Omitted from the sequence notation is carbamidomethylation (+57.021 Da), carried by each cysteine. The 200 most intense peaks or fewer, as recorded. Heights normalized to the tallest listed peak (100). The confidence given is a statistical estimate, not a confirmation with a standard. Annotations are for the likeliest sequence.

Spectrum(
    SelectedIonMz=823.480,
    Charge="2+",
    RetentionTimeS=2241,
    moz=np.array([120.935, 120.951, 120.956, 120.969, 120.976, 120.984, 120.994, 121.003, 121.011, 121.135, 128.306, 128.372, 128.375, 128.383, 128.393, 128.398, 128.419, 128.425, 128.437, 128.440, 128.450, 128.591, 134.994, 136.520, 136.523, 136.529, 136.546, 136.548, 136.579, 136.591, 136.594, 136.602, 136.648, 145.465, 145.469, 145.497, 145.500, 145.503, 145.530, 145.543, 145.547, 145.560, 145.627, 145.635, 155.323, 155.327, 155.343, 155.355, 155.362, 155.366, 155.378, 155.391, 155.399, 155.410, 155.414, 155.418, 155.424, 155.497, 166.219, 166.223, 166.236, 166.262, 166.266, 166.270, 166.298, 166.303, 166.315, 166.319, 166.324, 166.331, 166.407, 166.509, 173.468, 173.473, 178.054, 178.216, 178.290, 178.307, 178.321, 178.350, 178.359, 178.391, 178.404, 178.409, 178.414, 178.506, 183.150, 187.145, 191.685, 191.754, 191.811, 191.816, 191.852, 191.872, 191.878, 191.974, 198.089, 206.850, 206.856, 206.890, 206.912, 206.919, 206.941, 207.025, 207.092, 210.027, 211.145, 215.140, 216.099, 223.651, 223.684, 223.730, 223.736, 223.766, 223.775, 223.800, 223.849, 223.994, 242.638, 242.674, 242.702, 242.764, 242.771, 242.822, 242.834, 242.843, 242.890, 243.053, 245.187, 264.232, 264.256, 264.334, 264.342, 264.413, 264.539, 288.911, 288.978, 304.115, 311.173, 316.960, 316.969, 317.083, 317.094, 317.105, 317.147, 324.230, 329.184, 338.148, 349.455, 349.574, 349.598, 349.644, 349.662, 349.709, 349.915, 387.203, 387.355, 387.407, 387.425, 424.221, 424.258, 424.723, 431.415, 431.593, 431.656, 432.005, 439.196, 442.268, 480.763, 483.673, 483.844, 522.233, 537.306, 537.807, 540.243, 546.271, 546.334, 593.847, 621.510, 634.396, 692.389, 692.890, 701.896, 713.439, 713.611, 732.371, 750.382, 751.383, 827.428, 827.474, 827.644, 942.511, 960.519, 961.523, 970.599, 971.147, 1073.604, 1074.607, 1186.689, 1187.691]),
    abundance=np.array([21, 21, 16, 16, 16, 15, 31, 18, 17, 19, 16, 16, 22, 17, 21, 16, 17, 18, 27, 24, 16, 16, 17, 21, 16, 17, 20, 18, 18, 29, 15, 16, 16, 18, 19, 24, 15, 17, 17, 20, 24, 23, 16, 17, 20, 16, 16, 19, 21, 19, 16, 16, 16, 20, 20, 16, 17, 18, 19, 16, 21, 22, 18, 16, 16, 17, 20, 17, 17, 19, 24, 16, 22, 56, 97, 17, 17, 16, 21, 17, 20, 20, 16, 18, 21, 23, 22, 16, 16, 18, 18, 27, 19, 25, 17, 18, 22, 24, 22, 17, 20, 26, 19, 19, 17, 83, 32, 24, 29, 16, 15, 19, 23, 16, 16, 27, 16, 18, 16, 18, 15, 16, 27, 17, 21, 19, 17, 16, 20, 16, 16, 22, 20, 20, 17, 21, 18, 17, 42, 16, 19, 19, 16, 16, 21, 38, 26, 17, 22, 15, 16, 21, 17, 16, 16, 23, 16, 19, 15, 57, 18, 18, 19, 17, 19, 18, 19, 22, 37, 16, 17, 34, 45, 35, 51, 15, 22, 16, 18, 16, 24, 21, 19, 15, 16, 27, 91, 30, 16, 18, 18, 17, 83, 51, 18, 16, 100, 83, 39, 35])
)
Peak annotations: 245.187 -> y2, 338.148 -> b3, 439.196 -> b4, 540.243 -> b5, 750.382 -> b7, 424.221 -> b8^2, 960.519 -> b9, 480.763 -> b9^2, 1073.604 -> b10, 537.306 -> b10^2, 1186.689 -> b11, 593.847 -> b11^2, 442.268 -> y4-H2O, 522.233 -> b5-H2O, 732.371 -> b7-H2O, 942.511 -> b9-H2O, 692.389 -> b13-H2O^2, 311.173 -> internal INT-H2O, 324.230 -> internal IPI, 329.184 -> internal INT, 424.723 -> b8^2 iso1, 537.807 -> b10^2 iso1, 692.890 -> b13-H2O^2 iso1, 751.383 -> b7 iso1, 961.523 -> b9 iso1, 1074.607 -> b10 iso1, 1187.691 -> b11 iso1
Best match: EAHTTPIPILINTLL
Certainty: 98%
Elemental formula: C76H128N18O22
Matched intensity: 24%
Bond coverage: 9 of 14
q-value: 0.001
Observed mass: 1644.945 Da
Termini: one end was not made by the enzyme
Order taken from the database: E1-H3, P6-I7, N12-T13

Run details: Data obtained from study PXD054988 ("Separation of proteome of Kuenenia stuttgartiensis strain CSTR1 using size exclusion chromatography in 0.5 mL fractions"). Sample origin: Candidatus Kuenenia stuttgartensis. Cell extract of the anammox bacterium Kuenenia stuttgartiensis strain CSTR1 was separated by size exclusion chromatography into 0.5 mL fractions. Each fraction and the crude extract were analysed by shotgun proteomics to map protein elution profiles. Recorded for this sample: run type: fraction series; strain: CSTR1; material: cell extract; extract: size exclusion fraction F3 (0.5 mL); fraction: F3. Cleaved with trypsin. Acquired on Orbitrap Fusion with HCD.